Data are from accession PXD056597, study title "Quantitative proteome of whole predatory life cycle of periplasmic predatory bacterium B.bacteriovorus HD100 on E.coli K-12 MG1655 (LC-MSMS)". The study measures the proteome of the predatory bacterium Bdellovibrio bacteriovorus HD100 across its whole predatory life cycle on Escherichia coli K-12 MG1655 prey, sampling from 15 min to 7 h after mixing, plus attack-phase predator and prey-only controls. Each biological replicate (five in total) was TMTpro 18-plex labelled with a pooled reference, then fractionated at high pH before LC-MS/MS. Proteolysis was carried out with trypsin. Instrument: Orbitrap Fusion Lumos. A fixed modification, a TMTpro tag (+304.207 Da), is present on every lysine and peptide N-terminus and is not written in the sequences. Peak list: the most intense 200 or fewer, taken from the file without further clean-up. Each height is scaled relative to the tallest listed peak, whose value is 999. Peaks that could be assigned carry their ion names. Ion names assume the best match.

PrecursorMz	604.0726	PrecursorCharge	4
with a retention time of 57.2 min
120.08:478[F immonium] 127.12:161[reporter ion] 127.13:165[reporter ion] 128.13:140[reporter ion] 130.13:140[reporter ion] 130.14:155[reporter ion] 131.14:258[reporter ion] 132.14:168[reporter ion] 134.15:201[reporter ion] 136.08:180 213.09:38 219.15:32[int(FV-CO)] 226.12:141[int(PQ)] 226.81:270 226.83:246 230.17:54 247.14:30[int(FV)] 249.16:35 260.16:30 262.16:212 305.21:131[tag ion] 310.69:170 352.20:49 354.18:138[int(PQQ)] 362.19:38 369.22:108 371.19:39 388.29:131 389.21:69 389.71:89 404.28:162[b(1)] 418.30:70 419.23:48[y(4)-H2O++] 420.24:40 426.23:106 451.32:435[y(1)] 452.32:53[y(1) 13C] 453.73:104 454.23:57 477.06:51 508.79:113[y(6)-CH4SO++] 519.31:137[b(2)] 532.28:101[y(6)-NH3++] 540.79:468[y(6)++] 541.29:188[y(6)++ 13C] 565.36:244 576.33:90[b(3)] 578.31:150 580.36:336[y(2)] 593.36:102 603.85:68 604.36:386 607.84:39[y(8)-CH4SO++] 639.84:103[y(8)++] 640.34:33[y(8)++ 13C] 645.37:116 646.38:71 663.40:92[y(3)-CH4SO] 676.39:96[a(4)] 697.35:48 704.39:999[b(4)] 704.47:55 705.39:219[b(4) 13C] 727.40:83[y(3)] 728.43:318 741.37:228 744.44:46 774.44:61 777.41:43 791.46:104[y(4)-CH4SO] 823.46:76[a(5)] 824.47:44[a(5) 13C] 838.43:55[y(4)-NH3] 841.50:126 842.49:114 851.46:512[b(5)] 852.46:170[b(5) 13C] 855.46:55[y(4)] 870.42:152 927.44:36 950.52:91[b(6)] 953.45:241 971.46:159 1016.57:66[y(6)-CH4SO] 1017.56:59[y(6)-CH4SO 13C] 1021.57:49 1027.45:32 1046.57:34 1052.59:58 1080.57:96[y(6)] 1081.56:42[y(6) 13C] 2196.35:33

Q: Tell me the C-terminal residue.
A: Lysine (K)

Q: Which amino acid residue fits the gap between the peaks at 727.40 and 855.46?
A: Measured gap 128.06 versus residue mass 128.06: a match to glutamine (Q).

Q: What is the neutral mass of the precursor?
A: It is 2412.261 Da, since (m/z − 1.00728) × 4 gives that value.

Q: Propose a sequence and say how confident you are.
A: VDGQFVANPTPQQM(+15.99)EK [secure]
Probably mixed in: DGTYETIYNK/3 at m/z 604.66, with y(2) 565.36, b(3) 578.31, y(3) 728.43, b(4) 741.37, b(5) 870.42, b(6) 971.46